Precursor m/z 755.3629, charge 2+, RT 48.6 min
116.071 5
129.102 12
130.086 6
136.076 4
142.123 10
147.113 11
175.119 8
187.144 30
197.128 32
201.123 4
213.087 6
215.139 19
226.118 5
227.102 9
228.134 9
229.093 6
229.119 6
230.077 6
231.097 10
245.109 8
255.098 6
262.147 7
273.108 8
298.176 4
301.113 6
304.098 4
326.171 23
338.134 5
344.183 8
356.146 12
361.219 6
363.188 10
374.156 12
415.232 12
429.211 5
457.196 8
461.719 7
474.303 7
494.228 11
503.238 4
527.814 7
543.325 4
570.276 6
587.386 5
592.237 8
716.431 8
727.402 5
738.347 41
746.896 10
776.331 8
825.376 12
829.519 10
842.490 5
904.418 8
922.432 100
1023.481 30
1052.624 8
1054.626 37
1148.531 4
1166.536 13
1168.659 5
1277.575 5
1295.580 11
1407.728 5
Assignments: y1-H2O (129.102), y1-NH3 (130.086), y1 (147.113), a2 (187.144), b2-H2O (197.128), TE-H2O internal (213.087), b2 (215.139), TE internal (231.097), EE[+14.0157]-H2O internal (255.098), EE[+14.0157] internal (273.108), b3-H2O (326.171), b3 (344.183), TEE[+14.0157]-H2O internal (356.146), y3 (363.188), TEE[+14.0157] internal (374.156), PSPF internal (429.211), y8++ (461.719), y4 (494.228), y9-H2O++ (503.238), b5-H2O (570.276), y6 (738.347), y7 (825.376), y8-H2O (904.418), y8 (922.432), y9 (1023.481), y10-H2O (1148.531), y10 (1166.536), y11-H2O (1277.575), y11 (1295.580)
Sequence: LTEE[+14.0157]TPSPFMTDK
Estimated confidence: 90%
Molecular formula: C66H104N14O24S; Bond coverage: 9 of 12; Precursor neutral mass: 1508.711 Da

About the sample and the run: The analysed material came from Maribacter sp. MAR_2009_72. Protease: trypsin. How were the spectra acquired? On Q Exactive HF, using HCD.